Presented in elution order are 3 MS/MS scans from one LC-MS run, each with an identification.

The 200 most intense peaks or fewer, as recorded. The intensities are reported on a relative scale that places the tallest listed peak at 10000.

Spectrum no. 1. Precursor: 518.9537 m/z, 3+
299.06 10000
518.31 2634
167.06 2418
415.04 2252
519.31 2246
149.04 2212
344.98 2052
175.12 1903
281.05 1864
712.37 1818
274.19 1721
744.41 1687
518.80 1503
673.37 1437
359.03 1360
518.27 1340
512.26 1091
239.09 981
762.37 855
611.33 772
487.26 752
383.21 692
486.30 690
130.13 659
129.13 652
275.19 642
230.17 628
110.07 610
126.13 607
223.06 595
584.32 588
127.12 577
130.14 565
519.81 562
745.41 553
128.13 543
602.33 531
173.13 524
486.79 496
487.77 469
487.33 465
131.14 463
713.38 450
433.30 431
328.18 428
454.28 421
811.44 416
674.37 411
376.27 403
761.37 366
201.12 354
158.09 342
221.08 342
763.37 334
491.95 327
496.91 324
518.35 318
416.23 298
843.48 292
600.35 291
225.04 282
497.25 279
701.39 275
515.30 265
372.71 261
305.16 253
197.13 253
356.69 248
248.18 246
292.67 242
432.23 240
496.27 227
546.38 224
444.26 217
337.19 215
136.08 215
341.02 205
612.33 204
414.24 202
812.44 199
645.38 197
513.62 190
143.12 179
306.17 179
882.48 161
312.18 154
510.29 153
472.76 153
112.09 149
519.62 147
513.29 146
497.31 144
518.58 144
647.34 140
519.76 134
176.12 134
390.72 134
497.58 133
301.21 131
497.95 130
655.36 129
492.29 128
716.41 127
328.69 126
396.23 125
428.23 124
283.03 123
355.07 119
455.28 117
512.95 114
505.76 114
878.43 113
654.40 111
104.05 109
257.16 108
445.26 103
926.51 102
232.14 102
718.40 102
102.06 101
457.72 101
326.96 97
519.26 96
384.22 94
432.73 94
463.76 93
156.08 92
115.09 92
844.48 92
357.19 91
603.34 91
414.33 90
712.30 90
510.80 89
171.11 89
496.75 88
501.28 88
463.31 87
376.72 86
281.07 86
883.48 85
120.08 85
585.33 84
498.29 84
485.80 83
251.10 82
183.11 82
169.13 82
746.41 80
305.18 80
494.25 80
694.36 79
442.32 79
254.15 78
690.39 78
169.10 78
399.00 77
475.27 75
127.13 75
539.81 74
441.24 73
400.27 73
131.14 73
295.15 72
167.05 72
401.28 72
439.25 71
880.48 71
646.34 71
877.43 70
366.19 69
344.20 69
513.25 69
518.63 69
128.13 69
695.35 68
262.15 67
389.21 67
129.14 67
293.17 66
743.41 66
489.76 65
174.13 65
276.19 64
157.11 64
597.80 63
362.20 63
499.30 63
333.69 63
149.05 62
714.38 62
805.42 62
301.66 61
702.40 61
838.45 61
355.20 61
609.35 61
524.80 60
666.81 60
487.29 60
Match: [TMT6plex]-GEVSAAVTVEAHR - very strong
Molecular formula: C63[13C]4H112N19[15N]O22
Backbone bonds with an ion: 11 of 12
Fragment annotation: 175.12 is y1+ | 312.18 is y2+ | 383.21 is y3+ | 512.26 is y4+ | 611.33 is y5+ | 712.37 is y6+ | 356.69 is y6++ | 811.44 is y7+ | 882.48 is y8+ | 416.23 is b2+ | 515.30 is b3+ | 602.33 is b4+ | 673.37 is b5+ | 744.41 is b6+ | 843.48 is b7+ | 157.11 is y1-H2O+ | 158.09 is y1-NH3+ | 295.15 is y2-NH3+ | 366.19 is y3-NH3+ | 494.25 is y4-H2O+ | 694.36 is y6-H2O+ | 695.35 is y6-NH3+ | 584.32 is b4-H2O+ | 655.36 is b5-H2O+ | 926.51 is b8-H2O+ | 645.38 is a5+ | 716.41 is a6+ | 512.95 is parent-H2O+++ | 102.06 is imm E | 110.07 is imm H | 112.09 is imm R-NH3 | 230.17 is whole tag | 126.13 is reporter | 127.12 is reporter | 127.13 is reporter | 128.13 is reporter | 128.13 is reporter | 129.13 is reporter | 129.14 is reporter | 130.13 is reporter | 130.14 is reporter | 131.14 is reporter | 131.14 is reporter | 176.12 is y1+ isotope | 357.19 is y6++ isotope | 384.22 is y3+ isotope | 585.33 is b4-H2O+ isotope | 603.34 is b4+ isotope | 612.33 is y5+ isotope | 674.37 is b5+ isotope | 713.38 is y6+ isotope | 714.38 is y6+ 2nd isotope | 745.41 is b6+ isotope | 746.41 is b6+ 2nd isotope | 812.44 is y7+ isotope | 844.48 is b7+ isotope | 883.48 is y8+ isotope
Probable co-eluting peptide: [TMT6plex]-LVM[Oxidation]EHTGVPTAR, 3+, precursor 519.29. Ions: 442.32 is b2+ | 444.26 is y4+ | 600.35 is y6+ | 701.39 is y7+ | 718.40 is b4+ | 838.45 is y8+

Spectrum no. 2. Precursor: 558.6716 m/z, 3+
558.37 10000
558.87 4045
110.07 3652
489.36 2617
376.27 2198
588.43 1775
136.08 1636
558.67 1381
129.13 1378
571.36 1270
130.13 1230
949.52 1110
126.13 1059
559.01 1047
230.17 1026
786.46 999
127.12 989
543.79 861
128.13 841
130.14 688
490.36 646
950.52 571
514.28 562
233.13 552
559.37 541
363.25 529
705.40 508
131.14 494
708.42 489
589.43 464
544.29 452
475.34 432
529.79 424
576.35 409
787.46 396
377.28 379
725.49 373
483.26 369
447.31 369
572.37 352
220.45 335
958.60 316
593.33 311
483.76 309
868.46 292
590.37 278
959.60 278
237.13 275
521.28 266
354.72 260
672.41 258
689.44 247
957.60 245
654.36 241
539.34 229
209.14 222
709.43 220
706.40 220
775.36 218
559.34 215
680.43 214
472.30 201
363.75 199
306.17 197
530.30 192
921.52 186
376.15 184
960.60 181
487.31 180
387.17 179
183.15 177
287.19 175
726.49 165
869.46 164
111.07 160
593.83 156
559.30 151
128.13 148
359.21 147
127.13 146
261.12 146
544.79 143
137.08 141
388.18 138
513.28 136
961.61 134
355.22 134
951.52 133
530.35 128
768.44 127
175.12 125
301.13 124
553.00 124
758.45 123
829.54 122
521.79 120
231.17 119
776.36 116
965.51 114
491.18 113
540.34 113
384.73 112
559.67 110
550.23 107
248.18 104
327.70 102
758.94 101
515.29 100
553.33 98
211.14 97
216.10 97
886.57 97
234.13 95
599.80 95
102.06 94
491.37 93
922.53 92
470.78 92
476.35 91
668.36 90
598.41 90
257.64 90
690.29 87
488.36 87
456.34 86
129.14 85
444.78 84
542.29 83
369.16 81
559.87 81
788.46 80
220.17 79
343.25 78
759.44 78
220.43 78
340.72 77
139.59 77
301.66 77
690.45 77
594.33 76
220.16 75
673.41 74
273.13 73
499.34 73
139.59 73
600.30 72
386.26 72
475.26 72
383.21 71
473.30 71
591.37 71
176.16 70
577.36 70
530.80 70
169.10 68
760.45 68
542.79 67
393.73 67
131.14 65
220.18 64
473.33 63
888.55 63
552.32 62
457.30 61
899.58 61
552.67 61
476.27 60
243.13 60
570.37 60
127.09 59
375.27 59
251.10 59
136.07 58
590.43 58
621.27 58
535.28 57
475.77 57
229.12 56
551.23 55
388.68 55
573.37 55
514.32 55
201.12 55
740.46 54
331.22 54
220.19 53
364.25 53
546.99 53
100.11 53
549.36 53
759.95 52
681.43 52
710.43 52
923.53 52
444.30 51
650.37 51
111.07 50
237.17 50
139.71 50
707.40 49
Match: [TMT6plex]-EIVTNYHVIK[TMT6plex] - very strong
Molecular formula: C72[13C]8H130N16[15N]2O20
Backbone bonds with an ion: 9 of 9
Fragment annotation: 376.27 is y1+ | 489.36 is y2+ | 588.43 is y3+ | 725.49 is y4+ | 363.25 is y4++ | 888.55 is y5+ | 444.78 is y5++ | 552.32 is y7++ | 359.21 is b1+ | 472.30 is b2+ | 571.36 is b3+ | 672.41 is b4+ | 786.46 is b5+ | 949.52 is b6+ | 543.79 is b7++ | 593.33 is b8++ | 768.44 is b5-H2O+ | 535.28 is b7-NH3++ | 331.22 is a1+ | 444.30 is a2+ | 921.52 is a6+ | 552.67 is parent-H2O+++ | 553.00 is parent-NH3+++ | 558.67 is parent+++ | 201.12 is internal VT | 209.14 is internal HV-CO | 216.10 is internal TN | 237.13 is internal HV | 273.13 is internal YH-CO | 301.13 is internal YH | 513.28 is internal YHVI | 102.06 is imm E | 110.07 is imm H | 136.08 is imm Y | 230.17 is whole tag | 126.13 is reporter | 127.12 is reporter | 127.13 is reporter | 128.13 is reporter | 128.13 is reporter | 129.13 is reporter | 129.14 is reporter | 130.13 is reporter | 130.14 is reporter | 131.14 is reporter | 131.14 is reporter | 111.07 is imm H isotope | 137.08 is imm Y isotope | 231.17 is whole tag isotope | 363.75 is y4++ isotope | 364.25 is y4++ 2nd isotope | 377.28 is y1+ isotope | 473.30 is b2+ isotope | 490.36 is y2+ isotope | 491.37 is y2+ 2nd isotope | 544.29 is b7++ isotope | 544.79 is b7++ 2nd isotope | 553.33 is parent-NH3+++ isotope | 559.01 is parent+++ isotope | 572.37 is b3+ isotope | 573.37 is b3+ 2nd isotope | 589.43 is y3+ isotope | 593.83 is b8++ isotope | 594.33 is b8++ 2nd isotope | 673.41 is b4+ isotope | 726.49 is y4+ isotope | 787.46 is b5+ isotope | 788.46 is b5+ 2nd isotope | 922.53 is a6+ isotope | 923.53 is a6+ 2nd isotope | 950.52 is b6+ isotope | 951.52 is b6+ 2nd isotope

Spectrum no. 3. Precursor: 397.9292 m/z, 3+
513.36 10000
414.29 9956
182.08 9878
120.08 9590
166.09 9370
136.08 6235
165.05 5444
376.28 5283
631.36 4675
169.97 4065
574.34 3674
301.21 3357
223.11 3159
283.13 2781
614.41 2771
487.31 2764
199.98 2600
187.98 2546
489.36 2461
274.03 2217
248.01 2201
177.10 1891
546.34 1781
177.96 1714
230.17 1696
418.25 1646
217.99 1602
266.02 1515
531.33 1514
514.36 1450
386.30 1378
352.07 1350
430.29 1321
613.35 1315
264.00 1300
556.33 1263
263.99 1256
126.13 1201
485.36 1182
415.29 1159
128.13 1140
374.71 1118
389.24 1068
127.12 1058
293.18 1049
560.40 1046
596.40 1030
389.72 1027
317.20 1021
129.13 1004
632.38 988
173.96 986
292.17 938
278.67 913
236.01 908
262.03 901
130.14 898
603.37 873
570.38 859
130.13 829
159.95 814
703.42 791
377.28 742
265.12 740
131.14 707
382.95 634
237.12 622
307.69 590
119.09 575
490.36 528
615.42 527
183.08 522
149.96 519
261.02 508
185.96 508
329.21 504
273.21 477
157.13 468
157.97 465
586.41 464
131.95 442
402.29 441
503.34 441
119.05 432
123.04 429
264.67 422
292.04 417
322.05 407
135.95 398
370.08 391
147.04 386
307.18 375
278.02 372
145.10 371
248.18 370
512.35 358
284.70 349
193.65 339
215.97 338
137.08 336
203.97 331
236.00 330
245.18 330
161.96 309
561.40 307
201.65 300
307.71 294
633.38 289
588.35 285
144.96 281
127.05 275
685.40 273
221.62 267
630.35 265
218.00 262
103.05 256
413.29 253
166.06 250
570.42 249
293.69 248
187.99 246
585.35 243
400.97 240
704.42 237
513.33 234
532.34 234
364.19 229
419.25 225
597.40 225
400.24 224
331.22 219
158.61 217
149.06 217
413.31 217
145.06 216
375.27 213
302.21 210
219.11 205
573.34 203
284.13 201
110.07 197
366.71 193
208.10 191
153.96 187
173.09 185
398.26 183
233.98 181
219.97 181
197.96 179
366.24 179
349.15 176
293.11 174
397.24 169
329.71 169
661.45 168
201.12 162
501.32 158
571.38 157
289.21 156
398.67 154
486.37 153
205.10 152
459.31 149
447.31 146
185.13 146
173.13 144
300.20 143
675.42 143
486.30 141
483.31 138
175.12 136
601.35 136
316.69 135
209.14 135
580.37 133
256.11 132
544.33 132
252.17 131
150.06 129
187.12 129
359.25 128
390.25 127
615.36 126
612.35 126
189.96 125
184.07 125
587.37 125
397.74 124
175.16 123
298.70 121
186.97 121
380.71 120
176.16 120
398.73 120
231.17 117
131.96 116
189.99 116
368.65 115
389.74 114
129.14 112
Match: [TMT6plex]-TSLTALK[TMT6plex] - strong
Molecular formula: C48[13C]8H100N10[15N]2O15
Backbone bonds with an ion: 6 of 6
Fragment annotation: 376.28 is y1+ | 489.36 is y2+ | 245.18 is y2++ | 560.40 is y3+ | 661.45 is y4+ | 331.22 is b1+ | 418.25 is b2+ | 531.33 is b3+ | 632.38 is b4+ | 703.42 is b5+ | 359.25 is y1-NH3+ | 400.24 is b2-H2O+ | 513.33 is b3-H2O+ | 685.40 is b5-H2O+ | 390.25 is a2+ | 503.34 is a3+ | 675.42 is a5+ | 230.17 is whole tag | 126.13 is reporter | 127.12 is reporter | 128.13 is reporter | 129.13 is reporter | 129.14 is reporter | 130.13 is reporter | 130.14 is reporter | 131.14 is reporter | 231.17 is whole tag isotope | 377.28 is y1+ isotope | 419.25 is b2+ isotope | 490.36 is y2+ isotope | 532.34 is b3+ isotope | 561.40 is y3+ isotope | 633.38 is b4+ isotope | 704.42 is b5+ isotope

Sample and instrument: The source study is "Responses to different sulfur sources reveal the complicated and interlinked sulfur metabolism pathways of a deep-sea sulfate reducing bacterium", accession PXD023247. Organism of origin: Oceanidesulfovibrio marinus. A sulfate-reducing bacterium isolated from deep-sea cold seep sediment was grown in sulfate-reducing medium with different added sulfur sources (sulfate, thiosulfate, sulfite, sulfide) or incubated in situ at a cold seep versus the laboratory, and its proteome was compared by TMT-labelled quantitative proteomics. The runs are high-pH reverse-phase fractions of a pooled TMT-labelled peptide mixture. The sample: run type: fraction series; strain: CS1; material: cells. The peptides come from proteins digested with trypsin. The peptide ions were fragmented by HCD; the mass spectrometer was Q Exactive Plus.